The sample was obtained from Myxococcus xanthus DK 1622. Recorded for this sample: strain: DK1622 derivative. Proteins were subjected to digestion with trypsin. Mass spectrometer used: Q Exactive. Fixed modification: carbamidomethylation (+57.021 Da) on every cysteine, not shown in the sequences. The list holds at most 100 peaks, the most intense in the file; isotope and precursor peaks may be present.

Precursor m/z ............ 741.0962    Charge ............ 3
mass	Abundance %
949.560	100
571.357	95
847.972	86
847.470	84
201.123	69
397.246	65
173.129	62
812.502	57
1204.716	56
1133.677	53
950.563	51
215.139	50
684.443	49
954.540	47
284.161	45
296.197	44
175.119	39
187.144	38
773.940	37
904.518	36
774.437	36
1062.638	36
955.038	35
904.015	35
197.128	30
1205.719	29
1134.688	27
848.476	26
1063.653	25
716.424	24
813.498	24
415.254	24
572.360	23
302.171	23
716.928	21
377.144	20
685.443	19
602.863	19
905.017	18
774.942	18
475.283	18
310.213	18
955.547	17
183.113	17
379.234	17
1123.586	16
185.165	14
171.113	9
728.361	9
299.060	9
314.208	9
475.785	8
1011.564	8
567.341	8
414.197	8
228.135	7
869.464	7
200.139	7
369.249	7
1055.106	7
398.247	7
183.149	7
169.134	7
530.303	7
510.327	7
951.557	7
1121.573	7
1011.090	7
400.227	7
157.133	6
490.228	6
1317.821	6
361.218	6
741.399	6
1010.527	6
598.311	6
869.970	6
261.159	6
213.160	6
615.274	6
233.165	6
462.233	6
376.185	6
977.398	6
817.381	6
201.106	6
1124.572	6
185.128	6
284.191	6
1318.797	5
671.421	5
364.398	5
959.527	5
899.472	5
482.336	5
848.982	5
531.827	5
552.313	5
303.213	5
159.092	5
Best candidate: LSLTLFDNLAALHQLPLSVR (confidence 99%)
Formula: C102H169N27O28; Precursor error: +1.7 ppm; Intensity explained: 86%; Bonds covered: 15 of 19; Source protein: Phosphatase, Ppx/GppA family (MXAN_6322, Q1CYS6); Observed mass: 2220.267 Da
Explained peaks:
| m/z | ion |
|---|---|
| 175.12 | y1 |
| 361.22 | y3 |
| 571.36 | y5 |
| 684.44 | y6 |
| 812.50 | y7 |
| 949.56 | y8 |
| 475.28 | y8²⁺ |
| 1062.64 | y9 |
| 531.83 | y9²⁺ |
| 1133.68 | y10 |
| 567.34 | y10²⁺ |
| 1204.72 | y11 |
| 602.86 | y11²⁺ |
| 716.42 | y13²⁺ |
| 773.94 | y14²⁺ |
| 847.47 | y15²⁺ |
| 904.02 | y16²⁺ |
| 954.54 | y17²⁺ |
| 1011.09 | y18²⁺ |
| 201.12 | b2 |
| 314.21 | b3 |
| 415.25 | b4 |
| 183.11 | b2-H2O |
| 296.20 | b3-H2O |
| 397.25 | b4-H2O |
| 510.33 | b5-H2O |
| 173.13 | a2 |
| 157.13 | internal LA-CO |
| 185.13 | internal LA |
| 187.14 | internal LT-CO |
| 197.13 | internal LT-H2O |
| 200.14 | internal NL-CO |
| 215.14 | internal LT |
| 228.14 | internal NL |
| 233.17 | internal LF-CO |
| 261.16 | internal LF |
| 284.16 | internal SLT-H2O |
| 302.17 | internal SLT |
| 369.25 | internal LAAL |
| 376.19 | internal LFD |
| 377.14 | internal FDN |
| 414.20 | internal DNLA |
| 490.23 | internal LFDN |
| 398.25 | b4-H2O+i |
| 475.79 | y8²⁺+i |
| 572.36 | y5+i |
| 685.44 | y6+i |
| 716.93 | y13²⁺+i |
| 774.44 | y14²⁺+i |
| 774.94 | y14²⁺+2i |
| 813.50 | y7+i |
| 847.97 | y15²⁺+i |
| 848.48 | y15²⁺+2i |
| 848.98 | y15²⁺+3i |
| 904.52 | y16²⁺+i |
| 905.02 | y16²⁺+2i |
| 950.56 | y8+i |
| 955.04 | y17²⁺+i |
| 955.55 | y17²⁺+2i |
| 1134.69 | y10+i |
| 1205.72 | y11+i |